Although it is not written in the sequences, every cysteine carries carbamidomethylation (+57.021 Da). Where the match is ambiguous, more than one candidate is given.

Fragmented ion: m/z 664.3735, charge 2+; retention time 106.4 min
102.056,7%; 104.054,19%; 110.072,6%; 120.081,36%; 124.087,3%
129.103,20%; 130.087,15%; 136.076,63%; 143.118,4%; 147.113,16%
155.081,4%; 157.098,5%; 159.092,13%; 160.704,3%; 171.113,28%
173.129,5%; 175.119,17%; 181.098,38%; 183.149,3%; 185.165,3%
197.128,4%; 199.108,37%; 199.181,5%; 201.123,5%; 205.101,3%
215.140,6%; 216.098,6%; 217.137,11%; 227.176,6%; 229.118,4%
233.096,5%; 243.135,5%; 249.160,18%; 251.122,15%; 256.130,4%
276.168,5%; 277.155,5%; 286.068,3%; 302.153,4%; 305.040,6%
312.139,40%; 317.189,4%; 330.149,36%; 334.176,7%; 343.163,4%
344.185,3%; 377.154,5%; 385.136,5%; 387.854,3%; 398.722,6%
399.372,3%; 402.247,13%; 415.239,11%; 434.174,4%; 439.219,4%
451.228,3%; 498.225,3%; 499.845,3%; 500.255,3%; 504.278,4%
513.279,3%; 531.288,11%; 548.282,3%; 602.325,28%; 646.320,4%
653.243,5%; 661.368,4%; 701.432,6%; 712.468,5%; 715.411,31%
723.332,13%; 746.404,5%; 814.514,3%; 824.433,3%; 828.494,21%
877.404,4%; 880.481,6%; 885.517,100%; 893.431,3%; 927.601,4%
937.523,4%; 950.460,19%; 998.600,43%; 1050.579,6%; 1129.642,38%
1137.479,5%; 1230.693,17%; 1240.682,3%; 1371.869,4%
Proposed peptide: PTMIGLLAEAGVR
Match probability: 99%
Modified residues: none
Calculated mass: 1326.7330 Da
Error: -0.4 ppm
Measured neutral mass: 1326.732 Da
Residues the ladder does not order: A10-V12
Peak identities: 102.056: immonium E | 104.054: immonium M | 129.103: int. GV-CO | 157.098: int. GV | 171.113: a_2 | 175.119: y_1 | 181.098: b_2-H2O | 199.108: b_2 | 199.181: int. LL-CO | 205.101: int. TM-CO | 227.176: int. LL | 233.096: int. TM | 302.153: a_3 | 312.139: b_3-H2O | 330.149: b_3 | 402.247: y_4 | 415.239: int. MIGL | 500.255: b_5 | 513.279: y_5-H2O | 531.288: y_5 | 602.325: y_6 | 715.411: y_7 | 828.494: y_8 | 885.517: y_9 | 998.600: y_10 | 1129.642: y_11 | 1230.693: y_12

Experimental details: The sample was sourced from Homo sapiens. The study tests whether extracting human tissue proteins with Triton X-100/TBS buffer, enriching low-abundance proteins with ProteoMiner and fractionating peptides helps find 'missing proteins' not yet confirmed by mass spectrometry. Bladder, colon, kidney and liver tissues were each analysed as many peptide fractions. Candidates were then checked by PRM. The sample: material: kidney tissue; method: LC-MS/MS, Q Exactive HF. Ion dissociation was performed by HCD.